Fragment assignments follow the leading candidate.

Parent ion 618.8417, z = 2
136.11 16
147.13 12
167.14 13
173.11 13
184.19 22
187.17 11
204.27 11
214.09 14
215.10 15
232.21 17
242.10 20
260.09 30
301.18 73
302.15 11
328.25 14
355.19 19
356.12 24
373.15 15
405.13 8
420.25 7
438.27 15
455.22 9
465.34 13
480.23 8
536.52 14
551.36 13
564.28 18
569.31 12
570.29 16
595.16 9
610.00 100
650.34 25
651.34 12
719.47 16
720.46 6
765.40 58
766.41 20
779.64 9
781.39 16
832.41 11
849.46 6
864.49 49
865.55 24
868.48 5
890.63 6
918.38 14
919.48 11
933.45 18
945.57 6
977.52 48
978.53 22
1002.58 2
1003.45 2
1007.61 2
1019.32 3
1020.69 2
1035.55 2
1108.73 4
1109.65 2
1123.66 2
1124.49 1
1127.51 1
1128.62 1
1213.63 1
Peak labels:
147.13  y(1)
232.21  a(2)
242.10  b(2)-18
260.09  b(2)
301.18  y(3)
355.19  b(3)-18
356.12  b(3)-17
373.15  b(3)
420.25  y(4)-18
438.27  y(4)
455.22  b(4)-17
480.23  y(9)-18^2
551.36  y(5)
569.31  b(5)-18
570.29  b(5)-17
610.00  p-18^2
650.34  y(6)
651.34  y(6)+i
765.40  y(7)
766.41  y(7)+i
781.39  b(7)-18
864.49  y(8)
865.55  y(8)+i
918.38  b(8)-18
977.52  y(9)
978.53  y(9)+i
1108.73  y(10)
1109.65  y(10)+i
Sequence: QMIVDVLHPGK (almost certain)
Matched intensity: 68% | Bond coverage: 9 of 10 | From protein: 40S ribosomal protein S24 (rps24, B7ZD34) | Position in protein: 22-32 | Organism: Danio rerio | Neutral mass: 1235.669 Da | Order not shown by the fragments: P9-G10

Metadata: Species of origin: Danio rerio. Experimental condition: material: extracellular vesicles. Digestion: trypsin. Acquisition: HCD on LTQ Orbitrap. Fragments were measured at unit resolution, so match them within 0.5 m/z.